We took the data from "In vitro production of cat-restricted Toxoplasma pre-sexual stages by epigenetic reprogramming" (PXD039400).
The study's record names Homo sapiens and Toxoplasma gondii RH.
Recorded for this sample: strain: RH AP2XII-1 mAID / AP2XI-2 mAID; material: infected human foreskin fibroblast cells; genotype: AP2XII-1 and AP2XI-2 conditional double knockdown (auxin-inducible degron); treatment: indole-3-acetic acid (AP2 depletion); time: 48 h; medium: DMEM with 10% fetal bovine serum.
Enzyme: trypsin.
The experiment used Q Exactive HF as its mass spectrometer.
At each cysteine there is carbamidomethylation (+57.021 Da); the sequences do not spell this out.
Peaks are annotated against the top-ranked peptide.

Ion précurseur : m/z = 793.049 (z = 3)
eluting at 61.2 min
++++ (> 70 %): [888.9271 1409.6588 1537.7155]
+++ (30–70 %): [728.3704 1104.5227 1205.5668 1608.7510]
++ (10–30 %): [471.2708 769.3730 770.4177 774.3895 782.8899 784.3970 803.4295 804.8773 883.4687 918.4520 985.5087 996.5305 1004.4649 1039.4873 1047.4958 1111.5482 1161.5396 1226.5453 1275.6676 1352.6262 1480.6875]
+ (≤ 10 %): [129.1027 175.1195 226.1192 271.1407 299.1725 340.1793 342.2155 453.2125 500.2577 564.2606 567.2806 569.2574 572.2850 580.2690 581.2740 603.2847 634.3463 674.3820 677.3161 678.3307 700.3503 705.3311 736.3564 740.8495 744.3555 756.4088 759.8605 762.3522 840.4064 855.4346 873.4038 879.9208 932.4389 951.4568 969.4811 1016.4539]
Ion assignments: 175.1195 [y1+], 271.1407 [b4+], 299.1725 [AAGV internal], 603.2847 [y10++], 674.3820 [y5+], 705.3311 [y12++], 740.8495 [y13++], 769.3730 [y24+++], 803.4295 [y6+], 804.8773 [y15++], 879.9208 [y17-H2O++], 888.9271 [y17++], 918.4520 [y7+], 932.4389 [y18++], 1004.4649 [y20++], 1047.4958 [y8+], 1104.5227 [y9+], 1205.5668 [y10+], 1352.6262 [y11+], 1409.6588 [y12+], 1480.6875 [y13+], 1537.7155 [y14+], 1608.7510 [y15+]
Call: AAAGVSGSPAAGAGFTGEDEEELKR (high, 99%)
Matched intensity: 61%; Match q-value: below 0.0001; Species: Toxoplasma gondii; Observed mass: 2376.125 Da; Order not shown by the fragments: A2-G4, S6-G7, P9-A10, E21-K24